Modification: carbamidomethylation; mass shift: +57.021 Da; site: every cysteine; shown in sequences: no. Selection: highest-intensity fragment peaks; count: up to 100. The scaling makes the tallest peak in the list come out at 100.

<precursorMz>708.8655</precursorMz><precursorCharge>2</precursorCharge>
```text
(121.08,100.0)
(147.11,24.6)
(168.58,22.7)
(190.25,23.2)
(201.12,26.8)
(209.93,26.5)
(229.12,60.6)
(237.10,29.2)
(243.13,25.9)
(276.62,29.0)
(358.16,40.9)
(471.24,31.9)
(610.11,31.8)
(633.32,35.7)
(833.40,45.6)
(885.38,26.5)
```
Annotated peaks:
147.11	y1
201.12	a2
229.12	b2
243.13	int(EL)
358.16	b3
471.24	b4
633.32	y7
833.40	y9
Call: VEELIEAGADGSVK, 0.90
Mods: none; Explained intensity: 50%; Backbone bonds with an ion: 6 of 13; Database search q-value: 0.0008; Protein's organism: Physcomitrium patens; Precursor neutral mass: 1415.716 Da; Order not fixed by the main ion series: V1-E2, E6-A7, G8-V13

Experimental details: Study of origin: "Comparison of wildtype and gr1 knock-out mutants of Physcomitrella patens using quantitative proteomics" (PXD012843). Sample: Physcomitrium patens. Sample conditions: material: protonema; treatment: low light; mixed genotypes: wild type background (plastid roGFP2 sensor line) and gr1 knockout. The protease used was trypsin. Peptides were fragmented with HCD and the spectra were recorded on Q Exactive.